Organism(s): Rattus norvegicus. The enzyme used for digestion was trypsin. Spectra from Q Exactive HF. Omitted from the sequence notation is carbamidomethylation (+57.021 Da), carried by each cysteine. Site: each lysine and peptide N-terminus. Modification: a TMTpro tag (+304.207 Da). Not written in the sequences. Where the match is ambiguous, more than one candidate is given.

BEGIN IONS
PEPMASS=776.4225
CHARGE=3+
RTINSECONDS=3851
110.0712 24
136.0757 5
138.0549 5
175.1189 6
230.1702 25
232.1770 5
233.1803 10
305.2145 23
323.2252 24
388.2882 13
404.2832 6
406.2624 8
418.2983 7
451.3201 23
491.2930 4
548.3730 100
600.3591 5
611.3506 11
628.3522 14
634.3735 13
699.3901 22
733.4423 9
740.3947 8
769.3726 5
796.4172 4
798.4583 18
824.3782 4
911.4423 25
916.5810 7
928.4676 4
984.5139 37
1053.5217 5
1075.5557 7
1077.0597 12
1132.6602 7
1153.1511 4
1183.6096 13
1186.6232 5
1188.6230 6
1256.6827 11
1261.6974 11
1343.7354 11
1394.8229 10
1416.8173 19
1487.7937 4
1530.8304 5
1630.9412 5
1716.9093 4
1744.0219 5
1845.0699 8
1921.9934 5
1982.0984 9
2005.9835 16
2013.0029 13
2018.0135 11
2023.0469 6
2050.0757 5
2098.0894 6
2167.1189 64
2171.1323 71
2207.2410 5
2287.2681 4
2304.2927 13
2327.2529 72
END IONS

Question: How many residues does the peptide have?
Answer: 11 residues in total.

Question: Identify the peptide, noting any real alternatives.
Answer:
1. TFNEDKPFECK | 0.99

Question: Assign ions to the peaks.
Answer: 451.3201 (y1); 611.3506 (y2); 740.3947 (y3); 984.5139 (y5); 1416.8173 (y6); 1921.9934 (y10); 406.2624 (b1); 796.4172 (b4); 911.4423 (b5); 1343.7354 (b6); 1716.9093 (b9); 2327.2529 (p); 305.2145 (intact tag)